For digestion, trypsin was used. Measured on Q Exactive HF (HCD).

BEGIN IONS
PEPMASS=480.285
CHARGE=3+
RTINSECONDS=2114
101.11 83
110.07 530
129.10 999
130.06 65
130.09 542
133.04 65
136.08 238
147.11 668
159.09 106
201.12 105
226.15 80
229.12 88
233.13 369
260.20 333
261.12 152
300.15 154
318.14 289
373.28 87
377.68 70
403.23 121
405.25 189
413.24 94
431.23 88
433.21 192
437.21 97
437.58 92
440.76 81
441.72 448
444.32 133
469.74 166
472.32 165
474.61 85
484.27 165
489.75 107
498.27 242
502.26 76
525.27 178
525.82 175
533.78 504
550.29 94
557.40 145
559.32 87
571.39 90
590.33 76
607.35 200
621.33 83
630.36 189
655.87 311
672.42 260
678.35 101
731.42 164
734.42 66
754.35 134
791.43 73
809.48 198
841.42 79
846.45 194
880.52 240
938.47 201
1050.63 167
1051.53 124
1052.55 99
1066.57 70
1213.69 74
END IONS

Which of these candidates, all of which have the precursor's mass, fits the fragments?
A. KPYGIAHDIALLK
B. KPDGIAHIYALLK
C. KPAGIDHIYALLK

(A)
b and y ions matched: 23 for A, 12 for B and 12 for C.

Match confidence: almost certain, 99%
Fragment assignments: 147.11 is y1, 260.20 is y2, 373.28 is y3, 444.32 is y4, 557.40 is y5, 672.42 is y6, 809.48 is y7, 405.25 is y7^2, 880.52 is y8, 440.76 is y8^2, 1050.63 is y10, 525.82 is y10^2, 1213.69 is y11, 607.35 is y11^2, 655.87 is y12^2, 437.58 is y12^3, 226.15 is b2, 559.32 is b5, 630.36 is b6, 441.72 is b8^2, 498.27 is b9^2, 1066.57 is b10, 533.78 is b10^2, 590.33 is b11^2, 129.10 is y1-H2O, 130.09 is y1-NH3, 433.21 is b8-NH3^2, 489.75 is b9-NH3^2, 525.27 is b10-NH3^2, 101.11 is a1, 474.61 is prec-NH3^3, 201.12 is int DI-CO, 229.12 is int DI, 233.13 is int PY-CO, 261.12 is int PY, 300.15 is int DIA, 318.14 is int PYG, 413.24 is int DIAL, 431.23 is int PYGI, 437.21 is int IAHD, 502.26 is int PYGIA, 110.07 is immonium H, 136.08 is immonium Y